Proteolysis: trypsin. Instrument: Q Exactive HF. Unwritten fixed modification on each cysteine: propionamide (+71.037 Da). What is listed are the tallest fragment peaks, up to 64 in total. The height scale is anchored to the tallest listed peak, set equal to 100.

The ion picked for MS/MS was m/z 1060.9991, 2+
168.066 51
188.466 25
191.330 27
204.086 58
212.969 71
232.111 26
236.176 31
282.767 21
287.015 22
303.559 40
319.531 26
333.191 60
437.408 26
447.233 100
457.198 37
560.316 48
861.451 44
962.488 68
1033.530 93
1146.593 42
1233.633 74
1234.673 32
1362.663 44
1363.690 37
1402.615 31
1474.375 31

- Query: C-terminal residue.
  K, lysine.

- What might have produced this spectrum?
  DLNNCQESLATSDVINWK
Confidence: confident
Runners-up: none found

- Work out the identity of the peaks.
  y2	333.191
y3	447.233
b4	457.198
y4	560.316
y7	861.451
y8	962.488
y9	1033.530
y10	1146.593
y11	1233.633
y12	1362.663

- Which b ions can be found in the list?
  b4.

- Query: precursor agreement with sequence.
  Theoretical m/z = 1060.9995, thus error = -0.4 ppm.

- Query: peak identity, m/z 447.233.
  The peak at m/z 447.233 belongs to y3, i.e. the last 3 residues (NWK), charge 1+.